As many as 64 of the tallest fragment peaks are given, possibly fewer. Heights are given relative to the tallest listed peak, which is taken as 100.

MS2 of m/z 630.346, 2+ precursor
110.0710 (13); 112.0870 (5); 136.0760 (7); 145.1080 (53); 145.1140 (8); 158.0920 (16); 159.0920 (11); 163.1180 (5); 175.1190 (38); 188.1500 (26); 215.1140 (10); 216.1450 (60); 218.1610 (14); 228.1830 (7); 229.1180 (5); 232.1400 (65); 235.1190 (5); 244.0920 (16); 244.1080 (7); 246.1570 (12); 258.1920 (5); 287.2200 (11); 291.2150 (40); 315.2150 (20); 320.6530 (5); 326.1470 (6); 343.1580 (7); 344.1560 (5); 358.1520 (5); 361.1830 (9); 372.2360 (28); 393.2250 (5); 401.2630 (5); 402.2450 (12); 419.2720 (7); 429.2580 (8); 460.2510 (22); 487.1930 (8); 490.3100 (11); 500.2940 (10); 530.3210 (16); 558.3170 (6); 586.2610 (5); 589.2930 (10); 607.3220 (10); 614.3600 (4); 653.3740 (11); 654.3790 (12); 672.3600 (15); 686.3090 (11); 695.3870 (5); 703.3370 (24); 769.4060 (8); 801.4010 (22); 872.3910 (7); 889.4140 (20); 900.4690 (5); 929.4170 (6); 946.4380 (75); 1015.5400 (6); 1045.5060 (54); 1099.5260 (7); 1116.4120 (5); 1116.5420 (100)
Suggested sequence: [iTRAQ4plex]-TFVDYAQK[iTRAQ4plex], 90%
Chemical formula: C53[13C]6H90N12[15N]2O16; Calculated monoisotopic mass: 1258.6801 Da; Share of listed intensity explained: 18%; Bond coverage: 6 of 7; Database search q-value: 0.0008; Protein match: Monoacylglycerol lipase ABHD2 (Abhd2, Q9QXM0); Residues whose order the peaks leave open: V3-D4
Ion assignments: 136.0760 -> immonium Y, 145.1080 -> whole tag, 218.1610 -> a1, 246.1570 -> b1, 291.2150 -> y1, 393.2250 -> b2, 401.2630 -> y2-H2O, 402.2450 -> y2-NH3, 419.2720 -> y2, 490.3100 -> y3, 607.3220 -> b4, 653.3740 -> y4

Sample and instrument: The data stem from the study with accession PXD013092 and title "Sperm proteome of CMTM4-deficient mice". Sample organism: Mus musculus. Conditions of this sample: material: sperm; itraq mix: Cmtm4 knockout and wild type. The peptides come from proteins digested with trypsin. Instrument for these spectra: Q Exactive.